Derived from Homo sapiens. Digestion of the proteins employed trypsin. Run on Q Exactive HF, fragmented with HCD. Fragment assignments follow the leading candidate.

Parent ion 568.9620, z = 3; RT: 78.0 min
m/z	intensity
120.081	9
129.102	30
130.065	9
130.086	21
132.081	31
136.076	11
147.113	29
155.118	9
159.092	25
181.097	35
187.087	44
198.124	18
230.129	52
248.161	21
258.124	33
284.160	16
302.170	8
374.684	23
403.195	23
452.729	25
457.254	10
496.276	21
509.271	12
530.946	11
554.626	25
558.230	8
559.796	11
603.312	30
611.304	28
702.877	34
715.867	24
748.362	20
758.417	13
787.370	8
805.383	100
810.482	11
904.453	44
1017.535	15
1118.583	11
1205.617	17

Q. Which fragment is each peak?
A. {"147.113": "y1", "248.161": "y2", "496.276": "y4", "611.304": "y5", "748.362": "y6", "374.684": "y6²⁺", "805.383": "y7", "403.195": "y7²⁺", "904.453": "y8", "452.729": "y8²⁺", "1017.535": "y9", "509.271": "y9²⁺", "1118.583": "y10", "559.796": "y10²⁺", "1205.617": "y11", "603.312": "y11²⁺", "530.946": "y14³⁺", "129.102": "y1-H2O", "130.086": "y1-NH3", "787.370": "y7-H2O", "230.129": "internal AW-CO", "258.124": "internal AW", "284.160": "internal STL-H2O", "302.170": "internal STL", "120.081": "Imm-F", "159.092": "Imm-W"}

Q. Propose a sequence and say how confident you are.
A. NAWKSTLVGHDTFTK [confident, 99%]